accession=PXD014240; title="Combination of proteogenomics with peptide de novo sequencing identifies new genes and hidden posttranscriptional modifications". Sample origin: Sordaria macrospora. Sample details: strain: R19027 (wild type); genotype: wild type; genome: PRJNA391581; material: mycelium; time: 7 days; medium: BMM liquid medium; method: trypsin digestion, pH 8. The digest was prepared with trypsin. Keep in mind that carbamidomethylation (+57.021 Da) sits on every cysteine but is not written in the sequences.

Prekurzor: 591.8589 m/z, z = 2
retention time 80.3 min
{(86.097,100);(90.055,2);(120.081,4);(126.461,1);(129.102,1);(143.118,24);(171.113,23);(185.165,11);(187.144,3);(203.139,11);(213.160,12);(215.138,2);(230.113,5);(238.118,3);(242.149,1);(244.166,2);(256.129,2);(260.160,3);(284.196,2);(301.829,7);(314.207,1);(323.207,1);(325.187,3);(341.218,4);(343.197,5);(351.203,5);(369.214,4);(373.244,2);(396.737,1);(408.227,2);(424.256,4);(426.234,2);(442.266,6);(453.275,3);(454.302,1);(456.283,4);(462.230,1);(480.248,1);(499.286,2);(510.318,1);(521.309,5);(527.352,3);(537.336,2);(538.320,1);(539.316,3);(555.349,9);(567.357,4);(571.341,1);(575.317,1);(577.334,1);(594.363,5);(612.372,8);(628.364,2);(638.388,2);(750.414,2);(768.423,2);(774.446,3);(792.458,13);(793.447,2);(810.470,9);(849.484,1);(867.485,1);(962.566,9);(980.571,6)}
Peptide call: VLTQLGPTIGLA
Estimated probability: 99%
Modifications: none; Elemental formula: C54H95N13O16; Monoisotopic mass: 1181.7020 Da; Share of listed intensity explained: 82%; Bond coverage: 9 of 11; From protein: Oxysterol-binding protein (SMACR_04218, A0A8S8ZQZ7); Precursor neutral mass: 1181.703 Da; Order taken from the database: V1-L2, P7-T8
Peak assignments: 86.097 [imm(L/I)], 143.118 [internal LG-CO], 171.113 [internal LG], 792.458 [b8-H2O], 213.160 [b2], 185.165 [a2], 203.139 [y2], 555.349 [b5], 962.566 [b10-H2O], 810.470 [b8], 612.372 [b6], 442.266 [b4], 980.571 [b10], 230.113 [internal TQ], 343.197 [internal LTQ], 594.363 [b6-H2O], 369.214 [internal LGPT], 456.283 [y5-H2O], 424.256 [b4-H2O], 238.118 [internal GPT-H2O], 260.160 [y3], 325.187 [internal LTQ-H2O], 187.144 [internal LT-CO], 527.352 [a5], 256.129 [internal GPT], 628.364 [y7], 373.244 [y4], 215.138 [internal LT], 90.055 [y1], 537.336 [b5-H2O], 793.447 [b8-NH3], 284.196 [internal IGL], 242.149 [y3-H2O], 538.320 [b5-NH3], 571.341 [y6], 314.207 [b3]